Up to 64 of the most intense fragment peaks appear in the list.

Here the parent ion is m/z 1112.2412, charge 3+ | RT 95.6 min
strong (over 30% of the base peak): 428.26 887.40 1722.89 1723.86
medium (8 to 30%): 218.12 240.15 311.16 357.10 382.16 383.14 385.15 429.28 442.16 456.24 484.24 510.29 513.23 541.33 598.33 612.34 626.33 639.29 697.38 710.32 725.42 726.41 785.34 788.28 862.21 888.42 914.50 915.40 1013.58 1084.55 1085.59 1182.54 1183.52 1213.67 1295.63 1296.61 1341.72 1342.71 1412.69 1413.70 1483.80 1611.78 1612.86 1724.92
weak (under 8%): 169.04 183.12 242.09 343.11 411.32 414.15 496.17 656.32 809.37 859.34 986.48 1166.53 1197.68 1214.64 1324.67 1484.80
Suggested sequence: IQDVGLVPMGGVMSGAVPAAAAQEAVEEDIPIAK picked at isotope +1 90%
Formula: C145H241N37O48S2
Share of listed intensity explained: 65%
Backbone bonds with an ion: 20 of 33
Protein match: Large ribosomal subunit protein bL12m (MRPL12, P52815)
Residues: 92-125
Organism: Homo sapiens
Order taken from the database: I1-Q2, P8-V12, M13-V17, P18-A20, P31-I32, A33-K34
Fragment matches:
- 218.12: y(2)
- 428.26: y(4)
- 541.33: y(5)
- 656.32: y(6)
- 785.34: y(7)
- 914.50: y(8)
- 1013.58: y(9)
- 1084.55: y(10)
- 1213.67: y(11)
- 1341.72: y(12)
- 1412.69: y(13)
- 1483.80: y(14)
- 1722.89: y(17)
- 862.21: y(17)^2
- 242.09: b(2)
- 357.10: b(3)
- 456.24: b(4)
- 513.23: b(5)
- 626.33: b(6)
- 725.42: b(7)
- 1166.53: b(12)
- 1611.78: b(17)
- 411.32: y(4)-17
- 639.29: y(6)-17
- 1324.67: y(12)-17
- 496.17: b(5)-17
- 598.33: a(6)
- 697.38: a(7)
- 1182.54: y(25)-17^2 or y(25)-18^2
- 429.28: y(4) iso1
- 726.41: b(7) iso1
- 915.40: y(8) iso1
- 1085.59: y(10) iso1
- 1214.64: y(11) iso1
- 1342.71: y(12) iso1
- 1484.80: y(14) iso1
- 1723.86: y(17) iso1

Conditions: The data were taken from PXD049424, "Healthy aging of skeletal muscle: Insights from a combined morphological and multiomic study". The sample under study is from Homo sapiens. Experimental condition: material: skeletal muscle biopsy; clinical group: healthy (no neuromuscular disorder); extract: whole tissue protein lysate, tryptic digest. Digestion enzyme: trypsin. The fragmentation method was HCD, and the measurements were made on Orbitrap Fusion Lumos. Fragments were measured at unit resolution, so match them within 0.5 m/z.